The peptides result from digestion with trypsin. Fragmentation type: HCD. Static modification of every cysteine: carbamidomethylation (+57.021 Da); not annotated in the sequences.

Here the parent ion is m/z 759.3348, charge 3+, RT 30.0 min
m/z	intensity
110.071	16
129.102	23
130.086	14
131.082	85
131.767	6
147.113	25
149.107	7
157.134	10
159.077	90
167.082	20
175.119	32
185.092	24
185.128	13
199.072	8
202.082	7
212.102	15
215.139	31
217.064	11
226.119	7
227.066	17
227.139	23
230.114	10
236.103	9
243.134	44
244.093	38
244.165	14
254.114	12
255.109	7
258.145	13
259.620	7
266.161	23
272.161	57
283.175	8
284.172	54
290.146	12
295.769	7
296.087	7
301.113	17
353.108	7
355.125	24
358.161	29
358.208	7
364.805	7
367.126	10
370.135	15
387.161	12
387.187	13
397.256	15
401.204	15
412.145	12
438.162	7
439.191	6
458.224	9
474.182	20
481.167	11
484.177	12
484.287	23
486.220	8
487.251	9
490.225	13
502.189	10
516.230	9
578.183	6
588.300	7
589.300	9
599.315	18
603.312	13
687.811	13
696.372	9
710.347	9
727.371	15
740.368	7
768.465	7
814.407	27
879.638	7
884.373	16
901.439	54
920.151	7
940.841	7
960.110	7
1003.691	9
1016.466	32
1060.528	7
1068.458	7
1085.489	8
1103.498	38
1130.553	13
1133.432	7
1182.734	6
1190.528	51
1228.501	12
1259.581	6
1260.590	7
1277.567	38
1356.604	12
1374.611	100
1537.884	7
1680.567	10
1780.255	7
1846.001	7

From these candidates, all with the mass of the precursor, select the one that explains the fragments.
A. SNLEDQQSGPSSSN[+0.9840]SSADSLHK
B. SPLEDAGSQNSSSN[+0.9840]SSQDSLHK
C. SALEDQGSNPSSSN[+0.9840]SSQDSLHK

Best fit: C

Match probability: 0.99
Fragment assignments: 147.113 y(1); 284.172 y(2); 397.256 y(3); 484.287 y(4); 599.315 y(5); 727.371 y(6); 814.407 y(7); 901.439 y(8); 1016.466 y(9); 1103.498 y(10); 1190.528 y(11); 1277.567 y(12); 1374.611 y(13); 687.811 y(13)²⁺; 159.077 b(2); 272.161 b(3); 401.204 b(4); 516.230 b(5); 129.102 y(1)-H2O; 130.086 y(1)-NH3; 266.161 y(2)-H2O; 710.347 y(6)-NH3; 1085.489 y(10)-H2O; 1356.604 y(13)-H2O; 884.373 b(9)-H2O; 1068.458 b(11)-H2O; 131.082 a(2); 244.165 a(3); 157.134 AL-CO internal; 167.082 PS-H2O internal; 185.092 PS internal; 185.128 AL internal; 202.082 SN internal; 212.102 NP internal; 215.139 LE-CO internal; 243.134 LE internal; 244.093 DQ internal; 301.113 DQG internal; 358.161 LED internal; 387.161 QGSN internal; 474.182 PSSSN[+0.9840] internal; 486.220 LEDQ internal; 110.071 immonium H